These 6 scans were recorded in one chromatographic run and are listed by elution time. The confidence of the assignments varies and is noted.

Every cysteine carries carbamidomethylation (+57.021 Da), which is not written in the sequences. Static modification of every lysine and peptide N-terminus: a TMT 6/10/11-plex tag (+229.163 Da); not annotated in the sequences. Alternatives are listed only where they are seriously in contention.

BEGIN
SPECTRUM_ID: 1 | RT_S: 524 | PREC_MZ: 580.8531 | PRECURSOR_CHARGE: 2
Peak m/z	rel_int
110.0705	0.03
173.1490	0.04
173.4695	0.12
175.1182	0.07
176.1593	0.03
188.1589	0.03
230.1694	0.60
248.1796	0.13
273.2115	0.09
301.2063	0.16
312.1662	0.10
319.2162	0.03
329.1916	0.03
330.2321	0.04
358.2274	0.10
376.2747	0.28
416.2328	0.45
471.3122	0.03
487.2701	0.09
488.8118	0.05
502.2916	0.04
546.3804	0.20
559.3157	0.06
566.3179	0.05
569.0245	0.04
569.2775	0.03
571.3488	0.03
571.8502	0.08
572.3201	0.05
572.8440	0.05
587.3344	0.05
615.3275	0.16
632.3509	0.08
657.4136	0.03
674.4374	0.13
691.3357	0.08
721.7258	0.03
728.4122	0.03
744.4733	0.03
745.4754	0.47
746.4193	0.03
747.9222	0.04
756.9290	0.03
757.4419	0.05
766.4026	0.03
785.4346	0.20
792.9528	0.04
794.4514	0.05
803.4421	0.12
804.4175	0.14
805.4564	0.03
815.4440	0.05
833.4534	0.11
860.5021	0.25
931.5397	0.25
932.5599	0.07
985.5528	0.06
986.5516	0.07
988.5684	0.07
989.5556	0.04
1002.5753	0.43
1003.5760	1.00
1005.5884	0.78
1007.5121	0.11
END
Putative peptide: EQGALGK
Estimated confidence: less likely, 35%
Alternative assignments: something unlisted (more likely than not, 65%)
Fragment matches:
| m/z | ion |
|---|---|
| 376.2747 | y1 |
| 546.3804 | y3 |
| 674.4374 | y5 |
| 487.2701 | b2 |
| 615.3275 | b4 |
| 728.4122 | b5 |
| 785.4346 | b6 |
| 657.4136 | y5-NH3 |
| 587.3344 | a4 |
| 757.4419 | a6 |
| 571.8502 | p-H2O++ |
| 230.1694 | tag ion |

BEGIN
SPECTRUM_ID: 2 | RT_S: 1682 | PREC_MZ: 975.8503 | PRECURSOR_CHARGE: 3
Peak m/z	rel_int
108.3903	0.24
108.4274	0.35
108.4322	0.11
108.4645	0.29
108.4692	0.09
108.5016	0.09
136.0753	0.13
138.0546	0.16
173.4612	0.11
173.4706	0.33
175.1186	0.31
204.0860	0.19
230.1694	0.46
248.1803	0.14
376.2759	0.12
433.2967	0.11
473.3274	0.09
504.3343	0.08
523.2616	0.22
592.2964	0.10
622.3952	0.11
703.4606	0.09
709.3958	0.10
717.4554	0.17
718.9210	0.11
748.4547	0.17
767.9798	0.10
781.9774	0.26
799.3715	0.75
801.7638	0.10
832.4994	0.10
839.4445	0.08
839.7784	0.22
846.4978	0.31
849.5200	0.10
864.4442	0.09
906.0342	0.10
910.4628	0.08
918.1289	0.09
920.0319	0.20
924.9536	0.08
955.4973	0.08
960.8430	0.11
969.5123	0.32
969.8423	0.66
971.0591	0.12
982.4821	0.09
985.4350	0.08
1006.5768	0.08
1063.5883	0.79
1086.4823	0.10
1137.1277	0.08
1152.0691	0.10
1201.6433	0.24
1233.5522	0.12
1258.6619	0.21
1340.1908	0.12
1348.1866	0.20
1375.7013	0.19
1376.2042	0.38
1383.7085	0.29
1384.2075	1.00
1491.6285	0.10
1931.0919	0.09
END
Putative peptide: no peptide assigned

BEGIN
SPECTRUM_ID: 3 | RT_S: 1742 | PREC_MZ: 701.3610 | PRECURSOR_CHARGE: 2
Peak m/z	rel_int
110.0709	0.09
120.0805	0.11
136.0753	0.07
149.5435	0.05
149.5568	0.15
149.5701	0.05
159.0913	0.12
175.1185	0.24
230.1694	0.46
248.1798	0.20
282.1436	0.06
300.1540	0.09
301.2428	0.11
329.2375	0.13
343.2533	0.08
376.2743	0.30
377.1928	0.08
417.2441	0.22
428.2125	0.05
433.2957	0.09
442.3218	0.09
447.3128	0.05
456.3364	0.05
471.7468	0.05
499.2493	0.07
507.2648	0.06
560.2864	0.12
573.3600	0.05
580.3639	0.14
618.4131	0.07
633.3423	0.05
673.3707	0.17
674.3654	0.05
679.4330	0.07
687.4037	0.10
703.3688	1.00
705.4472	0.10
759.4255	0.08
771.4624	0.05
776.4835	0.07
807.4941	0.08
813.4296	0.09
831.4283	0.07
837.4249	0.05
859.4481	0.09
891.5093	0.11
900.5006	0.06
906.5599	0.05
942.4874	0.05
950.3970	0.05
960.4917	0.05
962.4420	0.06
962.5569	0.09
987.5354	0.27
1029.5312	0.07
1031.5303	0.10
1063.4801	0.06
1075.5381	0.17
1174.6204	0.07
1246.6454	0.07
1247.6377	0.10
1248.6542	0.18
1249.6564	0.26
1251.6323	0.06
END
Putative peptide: unidentified

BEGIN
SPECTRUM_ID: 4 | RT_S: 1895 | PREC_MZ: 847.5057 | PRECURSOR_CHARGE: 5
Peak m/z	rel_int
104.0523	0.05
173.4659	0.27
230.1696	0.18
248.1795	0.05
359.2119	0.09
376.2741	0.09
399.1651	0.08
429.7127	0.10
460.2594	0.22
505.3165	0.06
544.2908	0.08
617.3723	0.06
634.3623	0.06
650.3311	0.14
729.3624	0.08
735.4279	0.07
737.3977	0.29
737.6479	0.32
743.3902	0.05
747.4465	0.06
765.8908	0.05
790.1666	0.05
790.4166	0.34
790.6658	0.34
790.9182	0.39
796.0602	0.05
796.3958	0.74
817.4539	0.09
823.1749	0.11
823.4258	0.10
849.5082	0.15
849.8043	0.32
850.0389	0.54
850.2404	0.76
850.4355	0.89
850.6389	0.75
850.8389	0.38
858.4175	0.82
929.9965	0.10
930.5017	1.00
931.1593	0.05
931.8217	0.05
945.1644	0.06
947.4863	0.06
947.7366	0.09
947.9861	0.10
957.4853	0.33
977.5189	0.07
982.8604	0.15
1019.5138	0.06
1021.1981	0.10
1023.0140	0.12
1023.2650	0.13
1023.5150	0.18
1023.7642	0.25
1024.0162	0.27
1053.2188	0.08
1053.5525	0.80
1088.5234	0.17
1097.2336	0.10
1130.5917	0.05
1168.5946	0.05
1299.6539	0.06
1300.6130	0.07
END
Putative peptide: none found

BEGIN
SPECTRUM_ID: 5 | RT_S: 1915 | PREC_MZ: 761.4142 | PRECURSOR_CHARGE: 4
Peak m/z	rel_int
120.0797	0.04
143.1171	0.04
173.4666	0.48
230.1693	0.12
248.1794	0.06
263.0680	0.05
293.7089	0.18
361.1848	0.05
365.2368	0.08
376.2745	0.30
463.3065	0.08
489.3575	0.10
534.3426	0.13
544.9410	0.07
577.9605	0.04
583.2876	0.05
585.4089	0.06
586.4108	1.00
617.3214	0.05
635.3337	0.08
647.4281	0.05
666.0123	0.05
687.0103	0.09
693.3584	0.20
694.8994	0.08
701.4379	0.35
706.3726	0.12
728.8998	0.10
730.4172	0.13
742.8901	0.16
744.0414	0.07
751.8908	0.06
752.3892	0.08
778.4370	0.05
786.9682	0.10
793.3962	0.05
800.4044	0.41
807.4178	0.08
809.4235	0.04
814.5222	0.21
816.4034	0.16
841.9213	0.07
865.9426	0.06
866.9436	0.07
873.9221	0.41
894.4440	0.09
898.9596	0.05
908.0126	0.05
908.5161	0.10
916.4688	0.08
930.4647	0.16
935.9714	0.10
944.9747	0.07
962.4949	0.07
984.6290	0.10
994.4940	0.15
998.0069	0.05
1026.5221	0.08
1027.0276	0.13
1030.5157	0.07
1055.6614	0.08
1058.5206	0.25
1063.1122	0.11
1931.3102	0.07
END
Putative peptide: unidentified

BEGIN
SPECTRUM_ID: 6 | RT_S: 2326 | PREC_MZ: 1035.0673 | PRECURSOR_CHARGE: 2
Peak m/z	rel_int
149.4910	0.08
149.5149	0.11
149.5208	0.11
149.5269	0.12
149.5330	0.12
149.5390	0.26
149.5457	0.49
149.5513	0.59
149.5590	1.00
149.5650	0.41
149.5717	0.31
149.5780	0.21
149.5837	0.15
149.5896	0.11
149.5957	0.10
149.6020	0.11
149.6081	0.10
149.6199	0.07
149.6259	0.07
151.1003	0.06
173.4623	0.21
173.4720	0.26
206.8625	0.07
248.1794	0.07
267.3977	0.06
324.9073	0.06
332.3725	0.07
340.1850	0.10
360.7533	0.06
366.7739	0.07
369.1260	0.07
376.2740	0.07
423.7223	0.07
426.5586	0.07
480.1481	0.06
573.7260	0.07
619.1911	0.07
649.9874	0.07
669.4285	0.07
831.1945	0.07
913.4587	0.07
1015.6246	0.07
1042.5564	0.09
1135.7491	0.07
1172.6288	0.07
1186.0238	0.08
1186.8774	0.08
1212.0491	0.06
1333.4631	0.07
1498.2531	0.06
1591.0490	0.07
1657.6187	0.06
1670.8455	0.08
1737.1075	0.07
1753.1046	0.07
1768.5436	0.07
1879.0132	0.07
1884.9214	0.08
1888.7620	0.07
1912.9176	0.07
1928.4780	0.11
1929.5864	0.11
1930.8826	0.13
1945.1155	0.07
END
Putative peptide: no reliable match

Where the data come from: The sample was taken from Thermochaetoides thermophila. For digestion, trypsin was used. The instrument was Q Exactive Plus, and the fragmentation method was HCD.